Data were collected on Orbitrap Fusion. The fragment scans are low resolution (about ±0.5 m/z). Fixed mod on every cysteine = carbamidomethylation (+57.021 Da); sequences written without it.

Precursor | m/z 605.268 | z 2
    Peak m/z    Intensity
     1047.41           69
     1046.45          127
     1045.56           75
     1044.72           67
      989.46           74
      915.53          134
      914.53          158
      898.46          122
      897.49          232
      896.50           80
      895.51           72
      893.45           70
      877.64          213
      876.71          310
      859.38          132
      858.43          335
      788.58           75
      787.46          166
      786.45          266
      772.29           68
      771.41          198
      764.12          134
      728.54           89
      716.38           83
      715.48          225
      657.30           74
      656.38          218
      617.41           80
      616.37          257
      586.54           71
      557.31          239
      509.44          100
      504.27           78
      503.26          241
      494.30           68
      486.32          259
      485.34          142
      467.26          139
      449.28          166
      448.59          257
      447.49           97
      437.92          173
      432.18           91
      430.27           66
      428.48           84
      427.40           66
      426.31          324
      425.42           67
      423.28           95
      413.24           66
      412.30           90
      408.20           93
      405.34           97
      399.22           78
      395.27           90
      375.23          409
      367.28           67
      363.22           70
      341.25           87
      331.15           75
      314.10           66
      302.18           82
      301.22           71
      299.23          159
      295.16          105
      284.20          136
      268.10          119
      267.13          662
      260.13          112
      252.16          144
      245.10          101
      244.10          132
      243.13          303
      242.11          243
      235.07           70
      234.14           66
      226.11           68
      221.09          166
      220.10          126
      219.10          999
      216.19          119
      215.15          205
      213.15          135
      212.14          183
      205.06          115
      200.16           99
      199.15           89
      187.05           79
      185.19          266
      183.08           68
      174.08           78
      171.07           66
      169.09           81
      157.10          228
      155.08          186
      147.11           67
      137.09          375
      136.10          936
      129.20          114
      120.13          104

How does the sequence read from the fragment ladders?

The uncharged mass of the precursor at m/z 605.268 (2+) is 1208.521 Da.

y ions, from the C-terminus, starting at water plus a proton (19.018):
y 185.19: +166.17 = a gap, not read here
y 242.11: +56.92 = G
y 426.31: +184.20 = a gap that fits A + L/I, or P + S (order open)
y 557.31: +131.00 = M
y 656.38: +99.07 = V
y 771.41: +115.03 = D
y 858.43: +87.02 = S
y 989.46: +131.03 = M
y 1046.45: +56.99 = G
Difference between MH+ and the last y ion: 163.08 = Y

What the steps support is YGMSDVM[gap 184.20]G[gap 166.17]; they leave the rest open.

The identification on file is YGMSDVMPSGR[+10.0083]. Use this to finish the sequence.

PS accounts for the 184.20 gap (calc. 184.085).
R[+10.0083] accounts for the 166.17 gap (calc. 166.109).
The whole peptide comes to 1208.519 Da, against 1208.521 measured.

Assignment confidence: high, 99%
Fragment annotation: [(185.19, "y1"), (221.09, "b2"), (242.11, "y2"), (426.31, "y4"), (427.40, "y4 13C"), (557.31, "y5"), (656.38, "y6"), (657.30, "y6 13C"), (771.41, "y7"), (772.29, "y7 13C"), (858.43, "y8"), (859.38, "y8 13C"), (989.46, "y9"), (1046.45, "y10"), (1047.41, "y10 13C")]